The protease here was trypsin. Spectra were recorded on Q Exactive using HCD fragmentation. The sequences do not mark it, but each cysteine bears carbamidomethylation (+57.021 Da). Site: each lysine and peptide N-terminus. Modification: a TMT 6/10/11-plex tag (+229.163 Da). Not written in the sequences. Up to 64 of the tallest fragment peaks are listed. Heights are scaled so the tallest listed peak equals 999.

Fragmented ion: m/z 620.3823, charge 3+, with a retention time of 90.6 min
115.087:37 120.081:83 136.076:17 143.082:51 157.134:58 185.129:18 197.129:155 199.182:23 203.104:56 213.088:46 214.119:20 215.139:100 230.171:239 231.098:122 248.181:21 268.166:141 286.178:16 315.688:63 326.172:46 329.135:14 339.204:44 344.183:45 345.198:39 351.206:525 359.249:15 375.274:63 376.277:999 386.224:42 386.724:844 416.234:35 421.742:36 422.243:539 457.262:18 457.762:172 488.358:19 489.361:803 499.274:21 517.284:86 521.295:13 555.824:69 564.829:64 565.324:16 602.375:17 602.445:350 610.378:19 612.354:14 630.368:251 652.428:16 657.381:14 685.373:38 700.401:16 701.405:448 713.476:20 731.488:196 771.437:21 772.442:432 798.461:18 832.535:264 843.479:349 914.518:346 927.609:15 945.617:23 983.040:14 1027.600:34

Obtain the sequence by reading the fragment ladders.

The precursor's neutral mass is 1858.125 Da, given m/z 620.3823 and charge 3+.

y series (read from the C-terminus; start 19.018, water plus a proton):
y1 376.277: +357.259 = K(+229.16)
y2 489.361: +113.084 = L/I
y3 602.445: +113.084 = L/I
y4 731.488: +129.043 = E
y5 832.535: +101.047 = T
y6 945.617: +113.082 = L/I
Mass difference, last y ion to MH+: 913.52 = residues left unassigned

Starting from a proton (1.007), the b series reads from the N-terminus:
b1 345.198: +344.191 = D with the terminal +229.16
b2 416.234: +71.036 = A
b3 517.284: +101.050 = T
b4 630.368: +113.084 = L/I
b5 701.405: +71.037 = A
b6 772.442: +71.037 = A
b7 843.479: +71.037 = A
b8 914.518: +71.039 = A
b9 1027.600: +113.082 = L/I

Peptide: DATLAAAALTELLK | calculated mass: 1858.118 Da. Note that the steps do not separate L from I.

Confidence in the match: 99%
Explained peaks:
376.277,y1
489.361,y2
602.445,y3
731.488,y4
832.535,y5
945.617,y6
345.198,b1
416.234,b2
517.284,b3
630.368,b4
701.405,b5
772.442,b6
843.479,b7
914.518,b8
1027.600,b9
359.249,y1-17
713.476,y4-18
927.609,y6-18
499.274,b3-18
612.354,b4-18
602.375,a4
115.087,int(AA-28)
143.082,int(AA)
157.134,int(LA-28)
185.129,int(LA)
197.129,int(TL-18)
203.104,int(TE-28)
213.088,int(TE-18)
214.119,int(AAA)
215.139,int(TL)
231.098,int(TE)
268.166,int(ATL-18)
286.178,int(ATL)
326.172,int(LTE-18)
344.183,int(LTE)
230.171,tag ion